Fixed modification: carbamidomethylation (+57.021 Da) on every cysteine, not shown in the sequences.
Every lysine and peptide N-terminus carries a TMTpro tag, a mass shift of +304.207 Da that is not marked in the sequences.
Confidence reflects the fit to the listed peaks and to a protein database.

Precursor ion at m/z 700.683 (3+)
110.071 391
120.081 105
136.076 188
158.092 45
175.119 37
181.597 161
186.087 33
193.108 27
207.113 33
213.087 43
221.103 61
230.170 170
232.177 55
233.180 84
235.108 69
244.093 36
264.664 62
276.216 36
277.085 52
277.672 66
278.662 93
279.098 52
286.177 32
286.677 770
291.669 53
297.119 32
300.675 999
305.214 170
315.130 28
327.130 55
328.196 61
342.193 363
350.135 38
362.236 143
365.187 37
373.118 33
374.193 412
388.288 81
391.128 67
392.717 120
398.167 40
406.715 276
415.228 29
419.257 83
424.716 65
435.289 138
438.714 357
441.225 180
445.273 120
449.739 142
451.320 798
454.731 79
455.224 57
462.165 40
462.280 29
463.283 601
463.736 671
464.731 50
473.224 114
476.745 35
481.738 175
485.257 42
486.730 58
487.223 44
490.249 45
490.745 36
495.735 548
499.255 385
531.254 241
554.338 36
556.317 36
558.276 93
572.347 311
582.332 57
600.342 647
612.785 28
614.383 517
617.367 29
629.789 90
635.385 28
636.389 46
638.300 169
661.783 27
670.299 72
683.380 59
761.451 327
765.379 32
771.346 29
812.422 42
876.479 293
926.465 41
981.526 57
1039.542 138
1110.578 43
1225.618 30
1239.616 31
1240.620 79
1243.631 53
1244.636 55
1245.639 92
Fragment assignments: 451.320 y1 +K | 614.383 y2 +Y | 761.451 y3 +F | 876.479 y4 +D | 1039.542 y5 +Y | 1110.578 y6 +A | 362.236 b1 +G | 463.283 b2 +T | 600.342 b3 +H | 300.675 b3^2+ | 374.193 b4^2+ +M[Oxidation] | 438.714 b5^2+ +E | 495.735 b6^2+ +N | 531.254 b7^2+ +A | 612.785 b8^2+ +Y | 670.299 b9^2+ +D | 445.273 b2-18 | 582.332 b3-18 | 291.669 b3-18^2+ | 683.380 b4-64 | 365.187 b4-18^2+ | 812.422 b5-64 | 926.465 b6-64 | 486.730 b6-18^2+ | 487.223 b6-17^2+ | 661.783 b9-17^2+ | 435.289 a2 | 572.347 a3 | 158.092 int(NA-28) | 186.087 int(NA) | 207.113 int(AY-28) | 235.108 int(AY) | 244.093 int(EN) | 277.085 int(M[Oxidation]E) | 279.098 int(YD) | 297.119 int(ENA-18) | 315.130 int(ENA) | 350.135 int(AYD) | 373.118 int(M[Oxidation]EN-18) | 391.128 int(M[Oxidation]EN) | 462.165 int(M[Oxidation]ENA) | 110.071 Imm-H | 120.081 Imm-F | 136.076 Imm-Y | 305.214 whole tag
Candidate peptides:
1. GTHM[Oxidation]ENAYDFYK, 99%
Molecular formula: C82[13C]14H140N18[15N]4O28S; Matched intensity: 59%; Bonds covered: 11 of 11; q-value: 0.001; Observed mass: 2099.027 Da; Residues whose order the peaks leave open: none

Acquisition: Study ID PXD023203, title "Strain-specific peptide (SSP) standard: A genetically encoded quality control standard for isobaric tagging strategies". This one is from Mus musculus. Proteins were cut into peptides with trypsin. For these measurements the instrument was Orbitrap Eclipse and fragmentation was done by HCD.